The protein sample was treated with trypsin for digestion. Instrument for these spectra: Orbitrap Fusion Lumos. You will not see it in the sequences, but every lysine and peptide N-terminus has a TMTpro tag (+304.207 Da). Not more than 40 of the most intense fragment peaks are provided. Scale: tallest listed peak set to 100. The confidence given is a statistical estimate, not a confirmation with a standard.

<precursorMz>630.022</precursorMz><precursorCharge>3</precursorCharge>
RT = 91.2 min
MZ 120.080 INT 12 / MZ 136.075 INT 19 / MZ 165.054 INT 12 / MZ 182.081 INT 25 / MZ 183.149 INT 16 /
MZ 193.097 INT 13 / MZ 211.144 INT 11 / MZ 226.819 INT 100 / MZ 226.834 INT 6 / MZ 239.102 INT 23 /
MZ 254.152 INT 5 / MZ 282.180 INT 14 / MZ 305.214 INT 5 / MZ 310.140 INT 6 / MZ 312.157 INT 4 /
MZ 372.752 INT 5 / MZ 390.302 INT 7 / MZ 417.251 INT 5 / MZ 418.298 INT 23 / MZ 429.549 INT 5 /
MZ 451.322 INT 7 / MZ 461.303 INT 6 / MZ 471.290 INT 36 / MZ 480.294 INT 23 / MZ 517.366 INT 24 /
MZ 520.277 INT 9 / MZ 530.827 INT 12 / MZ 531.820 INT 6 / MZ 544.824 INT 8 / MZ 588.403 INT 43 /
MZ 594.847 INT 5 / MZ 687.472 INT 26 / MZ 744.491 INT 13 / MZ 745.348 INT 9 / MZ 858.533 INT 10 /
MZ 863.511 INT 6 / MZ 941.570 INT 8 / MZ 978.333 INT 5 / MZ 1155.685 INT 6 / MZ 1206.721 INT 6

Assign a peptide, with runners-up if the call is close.
LVAVGNTFVYPIAGY
Probability: 99%
Close rivals: none

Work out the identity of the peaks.
b3: 588.403
b4: 687.472
y1: 182.081
b2: 517.366
y2: 239.102
b1: 418.298
imm Y: 136.075
int(PI-CO): 183.149
int(PIA): 282.180
b5: 744.491
imm F: 120.080
int(PI): 211.144
b6: 858.533
y5: 520.277
b7-H2O: 941.570
a1: 390.302
y3: 310.140
whole tag: 305.214